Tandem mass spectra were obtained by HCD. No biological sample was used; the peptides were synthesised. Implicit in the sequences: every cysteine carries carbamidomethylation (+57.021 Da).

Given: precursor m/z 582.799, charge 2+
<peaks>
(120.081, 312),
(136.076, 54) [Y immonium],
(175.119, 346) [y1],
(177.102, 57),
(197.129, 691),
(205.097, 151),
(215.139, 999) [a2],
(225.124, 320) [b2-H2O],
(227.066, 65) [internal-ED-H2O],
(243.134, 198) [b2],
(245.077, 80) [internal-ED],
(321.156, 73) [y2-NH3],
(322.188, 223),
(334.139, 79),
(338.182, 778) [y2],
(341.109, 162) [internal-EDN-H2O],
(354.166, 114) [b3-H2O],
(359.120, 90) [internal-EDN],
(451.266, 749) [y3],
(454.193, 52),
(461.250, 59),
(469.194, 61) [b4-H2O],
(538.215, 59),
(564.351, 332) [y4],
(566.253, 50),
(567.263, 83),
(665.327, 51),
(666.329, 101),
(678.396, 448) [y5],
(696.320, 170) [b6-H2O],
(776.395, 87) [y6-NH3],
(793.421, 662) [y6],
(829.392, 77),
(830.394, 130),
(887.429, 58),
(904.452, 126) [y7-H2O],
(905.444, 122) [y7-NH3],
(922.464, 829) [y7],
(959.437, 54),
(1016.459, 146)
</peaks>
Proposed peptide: ELEDNLLYR [almost certain, 99%]
Formula: C51H81N13O18; Calculated monoisotopic mass: 1163.5823 Da; Share of listed intensity explained: 74%; Precursor neutral mass: 1163.583 Da; Stretches of unproven order: E1-L2